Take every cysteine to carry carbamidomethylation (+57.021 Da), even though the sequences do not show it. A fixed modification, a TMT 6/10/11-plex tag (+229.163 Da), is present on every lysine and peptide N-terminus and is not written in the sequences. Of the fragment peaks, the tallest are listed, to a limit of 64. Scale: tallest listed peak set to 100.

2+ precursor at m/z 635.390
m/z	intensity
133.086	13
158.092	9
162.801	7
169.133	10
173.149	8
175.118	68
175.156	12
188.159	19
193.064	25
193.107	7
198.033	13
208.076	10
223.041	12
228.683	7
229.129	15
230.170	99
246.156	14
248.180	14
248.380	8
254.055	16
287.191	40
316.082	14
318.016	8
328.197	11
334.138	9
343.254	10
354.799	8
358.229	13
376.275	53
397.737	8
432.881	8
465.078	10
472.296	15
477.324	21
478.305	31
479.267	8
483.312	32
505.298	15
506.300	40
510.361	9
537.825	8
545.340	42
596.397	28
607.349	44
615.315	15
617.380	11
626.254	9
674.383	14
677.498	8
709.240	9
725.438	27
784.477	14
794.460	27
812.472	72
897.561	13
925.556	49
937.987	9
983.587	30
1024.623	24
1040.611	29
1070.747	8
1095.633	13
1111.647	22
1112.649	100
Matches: {"GPVLESIVAR": "99%"}
Modifications: only the fixed ones | Elemental formula: C54[13C]4H101N14[15N]O16 | Monoisotopic mass: 1268.7655 Da | Bond coverage: 8 of 9 | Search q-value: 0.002 | Protein: Activating signal cointegrator 1 complex subunit 3 (Ascc3, E9PZJ8) | Measured neutral mass: 1268.765 Da
Fragment ions: 230.170 = intact tag, 812.472 = b6, 175.118 = y1, 925.556 = b7, 545.340 = y5, 287.191 = b1, 483.312 = b3, 983.587 = y9, 596.397 = b4, 794.460 = b6-H2O, 725.438 = b5, 1024.623 = b8, 229.129 = y2-NH3, 246.156 = y2, 674.383 = y6, 784.477 = a6, 897.561 = a7, 328.197 = y3-NH3, 158.092 = y1-NH3

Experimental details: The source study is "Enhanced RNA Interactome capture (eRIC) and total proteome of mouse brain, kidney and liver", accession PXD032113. Sample origin: Mus musculus. Organ cryosections UV-crosslinked (254 nm) or not, lysed, poly(A) RNPs captured on LNA2.T beads and RNase-eluted; SP3 digestion, TMT10plex labelling, high-pH fractionation; nano-LC C18 on Orbitrap Fusion Lumos, positive DDA. Proteins were cut into peptides with trypsin. The instrument was Orbitrap Fusion Lumos.